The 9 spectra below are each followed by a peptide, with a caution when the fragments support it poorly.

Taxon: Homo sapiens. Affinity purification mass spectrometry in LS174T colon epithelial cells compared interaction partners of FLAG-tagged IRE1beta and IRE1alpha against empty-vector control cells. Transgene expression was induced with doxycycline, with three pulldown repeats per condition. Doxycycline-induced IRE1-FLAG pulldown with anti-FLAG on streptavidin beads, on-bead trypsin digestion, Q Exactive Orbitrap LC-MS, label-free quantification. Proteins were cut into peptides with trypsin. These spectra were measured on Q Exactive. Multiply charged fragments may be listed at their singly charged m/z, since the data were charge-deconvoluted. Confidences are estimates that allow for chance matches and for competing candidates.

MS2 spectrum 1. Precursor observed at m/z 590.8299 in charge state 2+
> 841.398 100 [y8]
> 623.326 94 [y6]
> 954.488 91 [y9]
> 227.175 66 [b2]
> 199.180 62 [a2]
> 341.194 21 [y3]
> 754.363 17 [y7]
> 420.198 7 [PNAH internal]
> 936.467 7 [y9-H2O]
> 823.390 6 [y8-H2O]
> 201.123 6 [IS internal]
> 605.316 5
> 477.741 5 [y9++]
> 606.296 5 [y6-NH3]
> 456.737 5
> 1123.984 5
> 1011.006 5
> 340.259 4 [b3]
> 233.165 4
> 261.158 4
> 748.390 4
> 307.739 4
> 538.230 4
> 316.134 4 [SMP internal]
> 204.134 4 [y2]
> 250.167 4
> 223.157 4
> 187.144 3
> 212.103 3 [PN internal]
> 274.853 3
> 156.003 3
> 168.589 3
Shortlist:
1. ILISMPNAHGK [very high]
Intensity explained: 89%
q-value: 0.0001
Specificity: one end was not made by the enzyme

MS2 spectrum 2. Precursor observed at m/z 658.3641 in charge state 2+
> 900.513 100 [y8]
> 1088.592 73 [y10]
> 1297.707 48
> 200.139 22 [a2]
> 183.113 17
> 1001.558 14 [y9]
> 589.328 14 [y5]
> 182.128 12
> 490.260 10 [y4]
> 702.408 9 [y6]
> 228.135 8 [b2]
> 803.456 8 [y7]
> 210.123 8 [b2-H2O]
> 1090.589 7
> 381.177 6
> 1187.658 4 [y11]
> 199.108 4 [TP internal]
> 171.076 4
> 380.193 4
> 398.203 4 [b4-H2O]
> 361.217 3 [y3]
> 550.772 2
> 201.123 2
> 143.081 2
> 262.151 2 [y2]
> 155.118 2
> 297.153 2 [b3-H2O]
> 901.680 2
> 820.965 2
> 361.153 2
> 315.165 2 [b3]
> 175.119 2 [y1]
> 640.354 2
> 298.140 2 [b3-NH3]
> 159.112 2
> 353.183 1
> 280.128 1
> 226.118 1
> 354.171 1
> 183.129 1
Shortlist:
1. QVSTPTLVEVSR [very high]
Intensity explained: 70%
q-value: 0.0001
Specificity: one end was not made by the enzyme

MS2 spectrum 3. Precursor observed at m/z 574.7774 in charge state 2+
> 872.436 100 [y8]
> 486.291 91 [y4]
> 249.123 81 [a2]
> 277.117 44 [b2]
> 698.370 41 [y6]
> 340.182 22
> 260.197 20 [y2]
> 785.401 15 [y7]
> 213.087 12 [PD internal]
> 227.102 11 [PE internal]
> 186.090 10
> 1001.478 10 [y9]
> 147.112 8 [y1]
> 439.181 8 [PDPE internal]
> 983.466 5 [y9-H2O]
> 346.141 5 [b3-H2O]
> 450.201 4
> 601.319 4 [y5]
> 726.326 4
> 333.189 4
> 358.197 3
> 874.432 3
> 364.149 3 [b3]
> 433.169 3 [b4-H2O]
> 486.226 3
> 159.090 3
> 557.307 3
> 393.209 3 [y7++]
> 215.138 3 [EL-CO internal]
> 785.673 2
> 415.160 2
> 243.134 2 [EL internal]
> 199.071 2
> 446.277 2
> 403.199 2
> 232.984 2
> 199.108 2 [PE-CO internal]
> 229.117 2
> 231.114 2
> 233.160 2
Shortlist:
1. FESSPDPELK [very high]
Intensity explained: 86%
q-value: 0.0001
Specificity: one end was not made by the enzyme

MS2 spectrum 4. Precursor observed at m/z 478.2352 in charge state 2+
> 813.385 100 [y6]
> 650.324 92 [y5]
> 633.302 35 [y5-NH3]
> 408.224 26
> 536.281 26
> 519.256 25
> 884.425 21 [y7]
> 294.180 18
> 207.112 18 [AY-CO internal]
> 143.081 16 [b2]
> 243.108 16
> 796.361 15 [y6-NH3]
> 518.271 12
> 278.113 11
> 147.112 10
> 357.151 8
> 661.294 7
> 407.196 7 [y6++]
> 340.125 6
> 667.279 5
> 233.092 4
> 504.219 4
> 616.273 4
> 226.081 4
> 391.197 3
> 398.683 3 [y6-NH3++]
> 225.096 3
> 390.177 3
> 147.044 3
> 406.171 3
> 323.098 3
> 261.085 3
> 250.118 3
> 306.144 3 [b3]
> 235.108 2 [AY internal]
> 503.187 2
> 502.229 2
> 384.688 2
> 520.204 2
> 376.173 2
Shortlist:
1. AAYFRQAE [low]

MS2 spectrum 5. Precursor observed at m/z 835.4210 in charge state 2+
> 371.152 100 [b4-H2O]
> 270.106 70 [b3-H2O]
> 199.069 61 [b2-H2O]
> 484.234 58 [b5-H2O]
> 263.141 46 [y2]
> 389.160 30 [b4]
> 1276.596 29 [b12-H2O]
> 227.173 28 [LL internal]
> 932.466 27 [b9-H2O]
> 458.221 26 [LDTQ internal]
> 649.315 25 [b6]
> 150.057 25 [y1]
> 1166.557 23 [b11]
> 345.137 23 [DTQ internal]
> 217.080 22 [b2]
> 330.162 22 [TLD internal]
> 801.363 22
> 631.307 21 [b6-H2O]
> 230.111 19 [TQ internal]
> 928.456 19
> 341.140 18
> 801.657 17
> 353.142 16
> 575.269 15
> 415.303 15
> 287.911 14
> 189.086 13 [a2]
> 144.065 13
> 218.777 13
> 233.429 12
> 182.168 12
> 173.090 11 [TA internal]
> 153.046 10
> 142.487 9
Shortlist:
1. DTATLFSTLDTQLLM [high]
Intensity explained: 77%
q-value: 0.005
Specificity: one end was not made by the enzyme

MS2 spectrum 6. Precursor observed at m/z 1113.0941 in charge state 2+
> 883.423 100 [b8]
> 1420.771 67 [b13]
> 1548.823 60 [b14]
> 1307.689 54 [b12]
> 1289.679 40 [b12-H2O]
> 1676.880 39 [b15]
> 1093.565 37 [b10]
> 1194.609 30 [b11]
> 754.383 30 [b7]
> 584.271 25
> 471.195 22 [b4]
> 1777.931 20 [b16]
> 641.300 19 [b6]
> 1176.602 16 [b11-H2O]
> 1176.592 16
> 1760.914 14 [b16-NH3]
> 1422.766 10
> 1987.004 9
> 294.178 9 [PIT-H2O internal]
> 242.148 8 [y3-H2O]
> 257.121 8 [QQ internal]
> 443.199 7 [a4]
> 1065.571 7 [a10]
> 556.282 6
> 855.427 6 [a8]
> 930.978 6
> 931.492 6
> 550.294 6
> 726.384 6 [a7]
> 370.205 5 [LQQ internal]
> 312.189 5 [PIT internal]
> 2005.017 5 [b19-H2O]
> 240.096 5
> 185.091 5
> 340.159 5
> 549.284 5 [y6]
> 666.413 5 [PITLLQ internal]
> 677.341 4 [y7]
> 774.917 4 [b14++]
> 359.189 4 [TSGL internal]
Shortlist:
1. DFAHLGLEPITLLQQTTSGLA [very high]
Intensity explained: 87%
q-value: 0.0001
Specificity: one end was not made by the enzyme

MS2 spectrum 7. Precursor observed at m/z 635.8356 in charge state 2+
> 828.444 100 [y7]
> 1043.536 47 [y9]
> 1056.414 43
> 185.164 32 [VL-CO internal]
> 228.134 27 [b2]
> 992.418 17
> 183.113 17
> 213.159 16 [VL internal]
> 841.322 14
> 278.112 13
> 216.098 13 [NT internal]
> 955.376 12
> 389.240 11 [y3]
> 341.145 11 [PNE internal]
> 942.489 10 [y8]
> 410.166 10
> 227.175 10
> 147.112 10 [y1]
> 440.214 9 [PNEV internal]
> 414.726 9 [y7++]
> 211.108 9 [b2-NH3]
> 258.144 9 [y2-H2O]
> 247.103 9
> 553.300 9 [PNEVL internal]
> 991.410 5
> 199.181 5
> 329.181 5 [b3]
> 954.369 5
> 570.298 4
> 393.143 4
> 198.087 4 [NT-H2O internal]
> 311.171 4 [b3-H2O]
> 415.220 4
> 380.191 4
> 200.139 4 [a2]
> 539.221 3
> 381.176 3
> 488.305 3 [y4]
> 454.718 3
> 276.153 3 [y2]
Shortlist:
1. LNTNPNEVLEK [very high]
Intensity explained: 65%
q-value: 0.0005
Specificity: one end was not made by the enzyme

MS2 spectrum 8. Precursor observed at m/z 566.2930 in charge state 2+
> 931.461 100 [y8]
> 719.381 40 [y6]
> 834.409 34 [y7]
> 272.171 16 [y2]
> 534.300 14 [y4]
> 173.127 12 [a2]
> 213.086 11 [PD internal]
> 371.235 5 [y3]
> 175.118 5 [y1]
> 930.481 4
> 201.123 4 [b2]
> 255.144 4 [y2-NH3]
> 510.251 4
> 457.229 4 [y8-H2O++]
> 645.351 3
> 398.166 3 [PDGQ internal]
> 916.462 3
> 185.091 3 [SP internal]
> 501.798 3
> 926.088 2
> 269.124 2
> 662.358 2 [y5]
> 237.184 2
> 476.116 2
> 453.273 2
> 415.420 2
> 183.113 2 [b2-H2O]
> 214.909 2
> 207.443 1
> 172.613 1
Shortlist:
1. LSPDGQYVPR [very high]
Intensity explained: 89%
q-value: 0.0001
Specificity: one end was not made by the enzyme

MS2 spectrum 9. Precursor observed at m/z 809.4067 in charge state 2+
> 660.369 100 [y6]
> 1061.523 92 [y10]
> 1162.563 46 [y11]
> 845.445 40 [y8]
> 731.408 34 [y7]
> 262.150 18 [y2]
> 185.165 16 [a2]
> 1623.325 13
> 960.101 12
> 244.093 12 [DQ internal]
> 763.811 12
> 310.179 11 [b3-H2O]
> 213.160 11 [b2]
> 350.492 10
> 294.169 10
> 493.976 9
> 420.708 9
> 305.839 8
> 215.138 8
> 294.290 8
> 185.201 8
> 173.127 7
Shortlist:
1. LVDQTSENAPTTVSR [very high]
Intensity explained: 77%
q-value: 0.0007
Specificity: one end was not made by the enzyme